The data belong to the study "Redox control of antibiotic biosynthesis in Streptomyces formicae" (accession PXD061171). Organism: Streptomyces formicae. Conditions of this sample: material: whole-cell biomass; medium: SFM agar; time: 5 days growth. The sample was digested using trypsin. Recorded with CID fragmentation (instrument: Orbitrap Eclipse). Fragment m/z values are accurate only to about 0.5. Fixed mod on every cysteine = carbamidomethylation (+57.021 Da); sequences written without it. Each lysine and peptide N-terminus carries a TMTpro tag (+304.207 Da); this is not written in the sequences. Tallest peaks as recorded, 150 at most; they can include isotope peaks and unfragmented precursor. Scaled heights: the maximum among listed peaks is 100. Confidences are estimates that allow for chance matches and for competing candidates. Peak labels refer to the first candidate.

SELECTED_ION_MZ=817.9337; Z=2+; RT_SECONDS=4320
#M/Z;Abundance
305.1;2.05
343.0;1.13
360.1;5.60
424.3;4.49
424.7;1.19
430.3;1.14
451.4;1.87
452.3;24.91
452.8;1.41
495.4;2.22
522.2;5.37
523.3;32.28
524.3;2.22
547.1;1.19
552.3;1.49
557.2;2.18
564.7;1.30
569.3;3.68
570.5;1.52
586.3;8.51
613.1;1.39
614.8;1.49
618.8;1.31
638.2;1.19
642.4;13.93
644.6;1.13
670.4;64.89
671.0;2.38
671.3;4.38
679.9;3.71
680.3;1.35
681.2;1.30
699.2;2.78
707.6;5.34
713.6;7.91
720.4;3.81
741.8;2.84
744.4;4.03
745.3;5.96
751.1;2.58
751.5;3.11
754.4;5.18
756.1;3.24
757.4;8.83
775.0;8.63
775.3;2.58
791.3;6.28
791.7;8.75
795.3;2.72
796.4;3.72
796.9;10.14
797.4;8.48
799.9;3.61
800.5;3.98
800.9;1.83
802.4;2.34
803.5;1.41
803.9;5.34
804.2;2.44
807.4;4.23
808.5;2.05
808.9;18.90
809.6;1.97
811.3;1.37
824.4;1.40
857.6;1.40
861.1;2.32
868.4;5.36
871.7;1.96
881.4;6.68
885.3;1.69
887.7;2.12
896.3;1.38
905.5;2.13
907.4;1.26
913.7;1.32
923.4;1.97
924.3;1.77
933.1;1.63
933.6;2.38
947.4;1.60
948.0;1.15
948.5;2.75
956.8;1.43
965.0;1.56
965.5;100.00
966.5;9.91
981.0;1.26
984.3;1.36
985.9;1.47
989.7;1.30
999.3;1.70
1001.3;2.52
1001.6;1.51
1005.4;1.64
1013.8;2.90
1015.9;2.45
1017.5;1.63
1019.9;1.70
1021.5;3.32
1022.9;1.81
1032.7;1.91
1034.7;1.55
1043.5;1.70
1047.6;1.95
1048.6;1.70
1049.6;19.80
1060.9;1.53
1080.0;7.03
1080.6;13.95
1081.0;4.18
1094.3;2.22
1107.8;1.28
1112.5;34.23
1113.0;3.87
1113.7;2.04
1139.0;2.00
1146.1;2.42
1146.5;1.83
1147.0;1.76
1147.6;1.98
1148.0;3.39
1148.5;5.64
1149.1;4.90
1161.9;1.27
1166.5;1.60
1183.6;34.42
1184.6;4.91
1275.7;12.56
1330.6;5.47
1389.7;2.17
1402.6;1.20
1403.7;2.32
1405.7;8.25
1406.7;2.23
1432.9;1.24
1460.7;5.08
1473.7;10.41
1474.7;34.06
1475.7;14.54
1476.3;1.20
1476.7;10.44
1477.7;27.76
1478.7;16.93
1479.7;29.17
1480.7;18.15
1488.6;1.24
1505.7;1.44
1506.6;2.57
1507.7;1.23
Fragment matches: 360.1 is y3+, 586.3 is y5+, 754.4 is y7+, 868.4 is y9+, 965.5 is y10+, 1112.5 is y11+, 1183.6 is y12+, 452.3 is b1+, 523.3 is b2+, 670.4 is b3+, 881.4 is b6+, 1049.6 is b8+, 1275.7 is b10+, 1389.7 is b11+, 1460.7 is b12+, 569.3 is y5-NH3+, 948.5 is y10-NH3+, 424.3 is a1+, 495.4 is a2+, 642.4 is a3+, 796.4 is a5+, 1021.5 is a8+, 808.9 is precursor-H2O++, 524.3 is b2+ isotope, 966.5 is y10+ isotope, 1184.6 is y12+ isotope
Possible peptides:
  FAFPGGPAPENAR: 0.99
Modifications: only the fixed ones
Theoretical neutral mass: 1633.8537 Da
Share of listed intensity explained: 47%
From protein: Putative esterase (KY5_2483, A0A291Q6Z8)
Residues: 361-373